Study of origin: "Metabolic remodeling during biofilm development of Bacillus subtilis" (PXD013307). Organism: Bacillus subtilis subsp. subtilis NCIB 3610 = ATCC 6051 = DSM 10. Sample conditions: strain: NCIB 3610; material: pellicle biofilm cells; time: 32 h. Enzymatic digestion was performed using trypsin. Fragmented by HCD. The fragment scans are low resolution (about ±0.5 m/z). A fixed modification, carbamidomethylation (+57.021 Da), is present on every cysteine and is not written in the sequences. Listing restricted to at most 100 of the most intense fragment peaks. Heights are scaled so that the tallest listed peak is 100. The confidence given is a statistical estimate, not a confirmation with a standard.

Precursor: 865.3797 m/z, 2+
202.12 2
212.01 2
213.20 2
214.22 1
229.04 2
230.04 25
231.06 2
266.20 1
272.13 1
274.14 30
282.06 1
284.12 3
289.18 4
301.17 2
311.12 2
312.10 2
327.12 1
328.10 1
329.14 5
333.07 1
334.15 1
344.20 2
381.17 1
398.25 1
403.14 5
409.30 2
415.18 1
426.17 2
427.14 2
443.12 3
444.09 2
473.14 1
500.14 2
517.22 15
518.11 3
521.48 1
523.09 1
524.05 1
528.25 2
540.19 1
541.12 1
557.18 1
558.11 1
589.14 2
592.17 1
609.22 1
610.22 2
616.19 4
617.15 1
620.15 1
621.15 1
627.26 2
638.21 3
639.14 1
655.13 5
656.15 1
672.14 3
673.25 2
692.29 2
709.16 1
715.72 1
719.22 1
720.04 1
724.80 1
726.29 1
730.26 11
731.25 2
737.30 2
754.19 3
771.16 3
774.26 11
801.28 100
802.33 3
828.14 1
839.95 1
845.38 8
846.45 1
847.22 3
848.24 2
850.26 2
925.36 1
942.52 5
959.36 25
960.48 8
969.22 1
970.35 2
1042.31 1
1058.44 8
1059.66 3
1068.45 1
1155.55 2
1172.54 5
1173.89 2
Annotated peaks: 289.18 y2, 403.14 y3, 517.22 y4, 616.19 y5, 730.26 y6, 845.38 y7, 959.36 y8, 1058.44 y9, 1172.54 y10, 230.04 b2, 329.14 b3, 444.09 b4, 672.14 b6, 771.16 b7, 500.14 y4-NH3, 212.01 b2-H2O, 312.10 b3-NH3, 426.17 b4-H2O, 655.13 b6-NH3, 754.19 b7-NH3, 202.12 a2, 518.11 y4+i, 617.15 y5+i, 656.15 b6-NH3+i, 673.25 b6+i, 731.25 y6+i, 846.45 y7+i, 960.48 y8+i
Ranking:
  DNVDNNVNDNVNNNR [99%]
Modifications: none
Elemental formula: C65H104N26O30
Precursor mass error: +2.1 ppm
Explained intensity: 40%
Protein: Probable spore germination lipoprotein YhcN (yhcN, P54598)
Protein positions: 56-70
Taxon: Bacillus subtilis
Order not shown by the fragments: D1-N2, N14-R15